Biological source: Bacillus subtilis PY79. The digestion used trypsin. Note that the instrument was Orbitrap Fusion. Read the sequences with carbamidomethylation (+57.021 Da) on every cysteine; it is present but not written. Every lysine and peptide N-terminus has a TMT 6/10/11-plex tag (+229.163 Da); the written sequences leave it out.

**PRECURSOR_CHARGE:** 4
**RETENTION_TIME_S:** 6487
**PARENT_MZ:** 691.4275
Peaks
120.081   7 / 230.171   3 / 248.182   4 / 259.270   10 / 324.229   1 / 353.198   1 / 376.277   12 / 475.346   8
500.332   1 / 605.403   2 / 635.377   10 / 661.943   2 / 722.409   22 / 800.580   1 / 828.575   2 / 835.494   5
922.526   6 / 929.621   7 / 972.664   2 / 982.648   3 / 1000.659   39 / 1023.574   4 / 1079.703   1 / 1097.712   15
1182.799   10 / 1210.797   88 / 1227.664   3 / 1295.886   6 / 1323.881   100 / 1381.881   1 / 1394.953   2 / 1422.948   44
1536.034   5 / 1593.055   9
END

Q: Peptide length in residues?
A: The peptide has 20 residues.

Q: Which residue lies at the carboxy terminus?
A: K, lysine.

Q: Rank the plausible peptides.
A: KAGITAPILVLGFTSLSCVK, 0.99

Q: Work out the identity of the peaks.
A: 120.081 F immonium | 230.171 cleaved tag | 324.229 int. PIL | 353.198 y(4)-NH3 2+ | 376.277 y(1) | 475.346 y(2) | 635.377 y(3) | 722.409 y(4) | 800.580 a(4) | 828.575 b(4) | 835.494 y(5) | 922.526 y(6) | 929.621 b(5) | 972.664 a(6) | 982.648 b(6)-H2O | 1000.659 b(6) | 1023.574 y(7) | 1079.703 b(7)-H2O | 1097.712 b(7) | 1182.799 a(8) | 1210.797 b(8) | 1227.664 y(9) | 1295.886 a(9) | 1323.881 b(9) | 1394.953 a(10) | 1422.948 b(10) | 1536.034 b(11) | 1593.055 b(12)